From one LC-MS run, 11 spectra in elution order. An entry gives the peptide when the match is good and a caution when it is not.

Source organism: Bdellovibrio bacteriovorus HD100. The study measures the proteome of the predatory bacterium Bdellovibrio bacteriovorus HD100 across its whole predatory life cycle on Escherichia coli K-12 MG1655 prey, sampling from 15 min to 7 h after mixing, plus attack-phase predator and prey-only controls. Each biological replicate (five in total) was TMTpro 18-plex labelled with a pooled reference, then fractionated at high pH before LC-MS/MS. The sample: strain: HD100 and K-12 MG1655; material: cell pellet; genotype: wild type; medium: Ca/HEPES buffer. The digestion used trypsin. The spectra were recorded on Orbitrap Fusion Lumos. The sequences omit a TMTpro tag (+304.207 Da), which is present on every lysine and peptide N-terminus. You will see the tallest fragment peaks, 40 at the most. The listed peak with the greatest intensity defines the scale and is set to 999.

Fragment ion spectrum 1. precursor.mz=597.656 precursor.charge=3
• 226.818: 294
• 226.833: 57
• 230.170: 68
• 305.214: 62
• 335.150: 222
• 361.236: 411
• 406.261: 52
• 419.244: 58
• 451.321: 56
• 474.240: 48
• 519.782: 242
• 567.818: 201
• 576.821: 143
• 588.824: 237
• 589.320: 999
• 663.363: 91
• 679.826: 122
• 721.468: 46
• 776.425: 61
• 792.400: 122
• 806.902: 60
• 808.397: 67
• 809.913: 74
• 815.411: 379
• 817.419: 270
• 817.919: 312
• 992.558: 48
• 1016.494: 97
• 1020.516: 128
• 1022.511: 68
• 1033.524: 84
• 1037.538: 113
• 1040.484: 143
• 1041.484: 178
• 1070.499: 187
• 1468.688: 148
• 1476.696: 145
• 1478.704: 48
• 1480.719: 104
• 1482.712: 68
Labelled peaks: 451.321 y1 +K, 721.468 y3 +NR, 361.236 y3++, 406.261 b1 +T, 663.363 b3 +QE, 792.400 b4 +E, 1070.499 b6 +YD, 305.214 intact tag
Interpretation: TQEEYDNRK [99%]
Chemical formula: C64[13C]14H125N17[15N]4O26
Theoretical neutral mass: 1789.9456 Da
Protein's organism: Bdellovibrio bacteriovorus
Neutral mass: 1789.946 Da

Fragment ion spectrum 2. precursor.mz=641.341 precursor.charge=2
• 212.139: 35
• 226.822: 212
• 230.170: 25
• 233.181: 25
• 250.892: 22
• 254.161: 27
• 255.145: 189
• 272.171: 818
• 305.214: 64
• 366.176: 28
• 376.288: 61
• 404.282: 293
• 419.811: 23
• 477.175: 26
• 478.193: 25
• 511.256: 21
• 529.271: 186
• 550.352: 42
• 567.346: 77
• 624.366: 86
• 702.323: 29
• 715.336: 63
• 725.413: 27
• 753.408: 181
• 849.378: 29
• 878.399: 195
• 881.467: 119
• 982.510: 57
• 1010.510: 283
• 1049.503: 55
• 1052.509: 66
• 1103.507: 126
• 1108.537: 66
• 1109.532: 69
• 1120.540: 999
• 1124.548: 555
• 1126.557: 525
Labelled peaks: 272.171 y2 +PR, 529.271 y4 +QE, 715.336 y6 +GE, 878.399 y7 +Y, 404.282 b1 +V, 567.346 b2 +Y, 624.366 b3 +G, 753.408 b4 +E, 881.467 b5 +Q, 1010.510 b6 +E, 254.161 y2-H2O, 255.145 y2-NH3, 511.256 y4-H2O, 376.288 a1, 725.413 a4, 982.510 a6, 478.193 internal YGEQ, 305.214 intact tag
Interpretation: VYGEQEPR [99%]
Chemical formula: C50[13C]7H89N13[15N]2O18
Theoretical neutral mass: 1280.6686 Da
Protein's organism: Bdellovibrio bacteriovorus
Neutral mass: 1280.667 Da

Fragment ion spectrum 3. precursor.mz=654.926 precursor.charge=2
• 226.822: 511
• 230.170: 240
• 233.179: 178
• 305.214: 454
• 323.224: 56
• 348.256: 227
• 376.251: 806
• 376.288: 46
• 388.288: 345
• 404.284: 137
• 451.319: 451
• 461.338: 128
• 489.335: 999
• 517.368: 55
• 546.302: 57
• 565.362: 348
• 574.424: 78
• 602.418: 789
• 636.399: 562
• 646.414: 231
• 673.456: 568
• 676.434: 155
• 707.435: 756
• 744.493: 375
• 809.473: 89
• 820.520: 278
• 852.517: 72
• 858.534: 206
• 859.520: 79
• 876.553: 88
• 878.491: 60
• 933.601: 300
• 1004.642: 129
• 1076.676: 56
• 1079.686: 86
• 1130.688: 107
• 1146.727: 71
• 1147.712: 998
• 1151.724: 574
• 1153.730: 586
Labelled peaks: 451.319 y1 +K, 565.362 y2 +N, 636.399 y3 +A, 707.435 y4 +A, 820.520 y5 +I, 933.601 y6 +L, 376.251 b1 +A, 489.335 b2 +L, 602.418 b3 +I, 673.456 b4 +A, 744.493 b5 +A, 858.534 b6 +N, 348.256 a1, 461.338 a2, 574.424 a3, 646.414 precursor-NH3++, 305.214 intact tag
Interpretation: ALIAANK [99%]
Chemical formula: C47[13C]14H107N11[15N]4O15
Theoretical neutral mass: 1307.8422 Da
Protein's organism: Bdellovibrio bacteriovorus
Neutral mass: 1307.837 Da

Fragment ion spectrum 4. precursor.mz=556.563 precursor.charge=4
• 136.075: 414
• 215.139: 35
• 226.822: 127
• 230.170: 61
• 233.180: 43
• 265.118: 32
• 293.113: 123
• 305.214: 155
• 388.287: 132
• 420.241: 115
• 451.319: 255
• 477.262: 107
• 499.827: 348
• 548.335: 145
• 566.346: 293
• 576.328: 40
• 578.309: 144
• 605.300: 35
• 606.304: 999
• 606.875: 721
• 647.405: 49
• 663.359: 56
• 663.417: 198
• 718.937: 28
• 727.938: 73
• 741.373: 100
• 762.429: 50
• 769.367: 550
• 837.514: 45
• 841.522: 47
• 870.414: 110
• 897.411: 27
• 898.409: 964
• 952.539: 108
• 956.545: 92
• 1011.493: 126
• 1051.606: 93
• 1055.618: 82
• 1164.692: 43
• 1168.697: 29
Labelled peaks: 451.319 y1 +K, 566.346 y2 +D, 499.827 y3++ +K, 606.875 y5++ +VD, 663.417 y6++ +I, 727.938 y7++ +E, 420.241 b1 +D, 477.262 b2 +G, 606.304 b3 +E, 769.367 b4 +Y, 898.409 b5 +E, 1011.493 b6 +I, 548.335 y2-H2O, 718.937 y7-H2O++, 578.309 a3, 741.373 a4, 870.414 a5, 265.118 internal EY-CO, 293.113 internal EY, 647.405 internal VDK, 663.359 internal DKD, 762.429 internal VDKD, 136.075 Y immonium, 305.214 intact tag
Interpretation: DGEYEIVDKDK [99%]
Chemical formula: C80[13C]21H162N16[15N]6O32
Theoretical neutral mass: 2222.2252 Da
Protein's organism: Bdellovibrio bacteriovorus
Neutral mass: 2222.223 Da

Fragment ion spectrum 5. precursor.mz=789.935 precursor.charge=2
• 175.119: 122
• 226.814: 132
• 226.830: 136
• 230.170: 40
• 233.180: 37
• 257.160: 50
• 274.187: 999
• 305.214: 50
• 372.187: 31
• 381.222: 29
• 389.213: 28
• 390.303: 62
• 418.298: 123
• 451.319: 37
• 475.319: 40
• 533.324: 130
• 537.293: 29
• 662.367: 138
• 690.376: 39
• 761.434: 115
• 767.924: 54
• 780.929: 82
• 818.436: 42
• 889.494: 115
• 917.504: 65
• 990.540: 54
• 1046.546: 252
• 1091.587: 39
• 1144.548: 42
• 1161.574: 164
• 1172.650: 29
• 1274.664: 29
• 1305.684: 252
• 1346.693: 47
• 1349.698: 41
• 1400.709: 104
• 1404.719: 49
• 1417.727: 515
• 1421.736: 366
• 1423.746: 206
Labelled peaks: 175.119 y1 +R, 274.187 y2 +V, 389.213 y3 +D, 690.376 y6 +TTV, 818.436 y7 +Q, 917.504 y8 +V, 1046.546 y9 +E, 1161.574 y10 +D, 418.298 b1 +I, 533.324 b2 +D, 662.367 b3 +E, 761.434 b4 +V, 889.494 b5 +Q, 990.540 b6 +T, 1091.587 b7 +T, 1305.684 b9 +VD, 257.160 y2-NH3, 372.187 y3-NH3, 1144.548 y10-NH3, 1172.650 b8-H2O, 390.303 a1, 780.929 precursor-H2O++, 305.214 intact tag
Interpretation: IDEVQTTVDVR [99%]
Chemical formula: C61[13C]7H116N16[15N]2O24
Theoretical neutral mass: 1577.8585 Da
Protein's organism: Bdellovibrio bacteriovorus
Neutral mass: 1577.855 Da

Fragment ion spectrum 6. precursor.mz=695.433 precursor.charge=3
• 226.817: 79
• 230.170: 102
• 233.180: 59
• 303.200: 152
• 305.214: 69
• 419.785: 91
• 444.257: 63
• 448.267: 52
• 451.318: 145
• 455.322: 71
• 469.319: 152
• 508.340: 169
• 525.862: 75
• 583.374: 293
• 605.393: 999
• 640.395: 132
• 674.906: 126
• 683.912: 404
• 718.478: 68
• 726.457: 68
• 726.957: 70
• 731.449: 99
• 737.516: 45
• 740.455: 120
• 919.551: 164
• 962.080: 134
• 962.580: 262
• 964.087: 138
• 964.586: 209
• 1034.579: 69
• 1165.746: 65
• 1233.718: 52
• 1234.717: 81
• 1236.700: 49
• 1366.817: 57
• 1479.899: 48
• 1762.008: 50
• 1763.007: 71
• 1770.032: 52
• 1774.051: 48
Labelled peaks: 451.318 y1 +K, 508.340 y2 +G, 605.393 y3 +P, 303.200 y3++, 718.478 y4 +L, 919.551 y7 +GGS, 1034.579 y8 +D, 737.516 b1 +K, 419.785 b2++ +T, 469.319 b3++ +V, 525.862 b4++ +L, 1165.746 b5 +D, 583.374 b5++, 640.395 b7++ +GG, 1366.817 b8 +S, 683.912 b8++, 1479.899 b9 +L, 740.455 b9++, 674.906 b8-H2O++, 731.449 b9-H2O++, 305.214 intact tag
Interpretation: KTVLDGGSLPGK [99%]
Chemical formula: C75[13C]21H165N17[15N]6O26
Theoretical neutral mass: 2083.2823 Da
Protein's organism: Bdellovibrio bacteriovorus
Neutral mass: 2083.277 Da

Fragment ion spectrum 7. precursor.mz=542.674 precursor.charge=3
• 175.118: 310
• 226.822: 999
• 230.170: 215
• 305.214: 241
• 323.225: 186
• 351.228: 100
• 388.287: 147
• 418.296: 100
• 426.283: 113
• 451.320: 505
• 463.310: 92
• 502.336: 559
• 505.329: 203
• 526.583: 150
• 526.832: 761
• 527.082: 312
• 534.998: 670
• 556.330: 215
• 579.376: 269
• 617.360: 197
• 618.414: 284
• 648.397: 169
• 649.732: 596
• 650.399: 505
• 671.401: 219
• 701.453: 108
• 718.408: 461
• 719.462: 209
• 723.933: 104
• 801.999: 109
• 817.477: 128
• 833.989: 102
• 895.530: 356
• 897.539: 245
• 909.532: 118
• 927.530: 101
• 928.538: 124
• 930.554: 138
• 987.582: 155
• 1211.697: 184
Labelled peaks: 451.320 y1 +K, 579.376 y2 +Q, 418.296 b1 +I, 505.329 b2 +S, 618.414 b3 +L, 719.462 b4 +T, 701.453 b4-H2O, 930.554 b6-H2O, 305.214 intact tag
Interpretation: ISLTQTVQK [99%]
Chemical formula: C60[13C]14H130N14[15N]4O21
Theoretical neutral mass: 1625.0009 Da
Protein's organism: Bdellovibrio bacteriovorus
Neutral mass: 1625.000 Da

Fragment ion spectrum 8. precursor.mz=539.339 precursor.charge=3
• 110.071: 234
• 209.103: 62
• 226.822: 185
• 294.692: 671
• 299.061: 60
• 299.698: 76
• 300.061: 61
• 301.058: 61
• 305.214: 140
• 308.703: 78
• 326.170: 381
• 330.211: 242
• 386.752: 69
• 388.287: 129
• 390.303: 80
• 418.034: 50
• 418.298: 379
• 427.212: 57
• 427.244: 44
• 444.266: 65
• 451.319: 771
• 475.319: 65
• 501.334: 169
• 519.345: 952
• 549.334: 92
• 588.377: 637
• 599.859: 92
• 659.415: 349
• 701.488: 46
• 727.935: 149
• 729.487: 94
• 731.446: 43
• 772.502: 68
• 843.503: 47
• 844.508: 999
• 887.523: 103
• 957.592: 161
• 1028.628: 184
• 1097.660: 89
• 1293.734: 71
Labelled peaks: 451.319 y1 +K, 588.377 y2 +H, 294.692 y2++, 659.415 y3 +A, 330.211 y3++, 772.502 y4 +I, 386.752 y4++, 887.523 y5 +D, 444.266 y5++, 1097.660 y7 +PI, 549.334 y7++, 599.859 y8++ +T, 418.298 b1 +I, 519.345 b2 +T, 729.487 b4 +PI, 844.508 b5 +D, 957.592 b6 +I, 1028.628 b7 +A, 501.334 b2-H2O, 390.303 a1, 701.488 a4, 209.103 internal AH, 326.170 internal PID, 110.071 H immonium, 305.214 intact tag
Interpretation: ITPIDIAHK [99%]
Chemical formula: C62[13C]14H128N14[15N]4O19
Theoretical neutral mass: 1614.9954 Da
Protein's organism: Bdellovibrio bacteriovorus
Neutral mass: 1614.995 Da

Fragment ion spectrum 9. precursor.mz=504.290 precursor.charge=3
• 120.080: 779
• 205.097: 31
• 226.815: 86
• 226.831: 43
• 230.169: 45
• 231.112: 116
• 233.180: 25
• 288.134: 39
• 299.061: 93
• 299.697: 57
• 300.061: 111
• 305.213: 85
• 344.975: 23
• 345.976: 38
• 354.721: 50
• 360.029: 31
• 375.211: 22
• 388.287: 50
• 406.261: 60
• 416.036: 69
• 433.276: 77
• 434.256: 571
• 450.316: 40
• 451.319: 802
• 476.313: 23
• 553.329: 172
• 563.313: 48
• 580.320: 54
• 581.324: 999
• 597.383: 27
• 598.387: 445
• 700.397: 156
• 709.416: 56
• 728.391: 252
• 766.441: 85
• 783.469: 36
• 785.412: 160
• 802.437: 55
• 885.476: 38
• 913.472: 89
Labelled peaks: 451.319 y1 +K, 598.387 y2 +F, 299.697 y2++, 783.469 y4 +GQ, 434.256 b1 +E, 581.324 b2 +F, 728.391 b3 +F, 785.412 b4 +G, 913.472 b5 +Q, 709.416 y3-NH3, 766.441 y4-NH3, 563.313 b2-H2O, 406.261 a1, 553.329 a2, 700.397 a3, 885.476 a5, 205.097 internal FG, 120.080 F immonium, 305.213 intact tag
Interpretation: EFFGQFK [99%]
Chemical formula: C61[13C]14H109N11[15N]4O17
Theoretical neutral mass: 1509.8477 Da
Protein's organism: Bdellovibrio bacteriovorus
Neutral mass: 1509.848 Da

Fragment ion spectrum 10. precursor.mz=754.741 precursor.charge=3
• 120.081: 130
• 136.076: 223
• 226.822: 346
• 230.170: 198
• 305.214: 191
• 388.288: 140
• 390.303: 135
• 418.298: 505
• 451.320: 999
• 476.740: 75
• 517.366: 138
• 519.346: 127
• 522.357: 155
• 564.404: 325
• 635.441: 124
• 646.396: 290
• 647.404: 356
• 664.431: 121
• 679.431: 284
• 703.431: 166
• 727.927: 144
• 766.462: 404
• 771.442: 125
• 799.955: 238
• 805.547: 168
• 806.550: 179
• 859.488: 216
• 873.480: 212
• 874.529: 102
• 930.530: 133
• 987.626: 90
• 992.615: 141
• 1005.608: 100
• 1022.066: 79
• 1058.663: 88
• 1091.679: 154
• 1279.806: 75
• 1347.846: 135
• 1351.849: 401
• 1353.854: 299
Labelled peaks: 451.320 y1 +K, 664.431 y3 +NV, 1005.608 y6 +PLM, 647.404 y3-NH3, 120.081 F immonium, 305.214 intact tag
Interpretation: GVM[Oxidation]ENTSFAPLMNVK [60%] or anything else [40%]
Neutral mass: 2261.201 Da

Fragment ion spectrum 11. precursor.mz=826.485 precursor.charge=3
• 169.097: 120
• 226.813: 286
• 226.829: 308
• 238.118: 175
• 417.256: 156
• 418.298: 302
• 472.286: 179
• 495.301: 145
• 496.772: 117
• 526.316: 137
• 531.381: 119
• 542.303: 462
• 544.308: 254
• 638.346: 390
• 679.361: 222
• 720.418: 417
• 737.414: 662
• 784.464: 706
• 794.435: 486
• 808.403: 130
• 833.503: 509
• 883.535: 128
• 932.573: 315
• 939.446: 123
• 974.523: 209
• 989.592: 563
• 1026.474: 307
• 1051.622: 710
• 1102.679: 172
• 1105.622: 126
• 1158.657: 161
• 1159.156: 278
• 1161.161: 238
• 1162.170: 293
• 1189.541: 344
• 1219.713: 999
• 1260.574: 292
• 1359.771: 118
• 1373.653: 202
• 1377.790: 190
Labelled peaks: 472.286 y4, 418.298 b1 +L, 531.381 b2 +L
Interpretation: LLESAEGQAAWLKPLSR [60%] or anything else [40%]
Neutral mass: 2476.433 Da
Probably co-isolated: DAFVGPTLIAYSMEHPGAAAR, 3+, precursor 826.76. Ions: 542.303 y6, 638.346 b3, 679.361 y7, 737.414 b4, 794.435 b5, 808.403 y8, 939.446 y9, 1026.474 y10, 1105.622 b8, 1189.541 y11, 1260.574 y12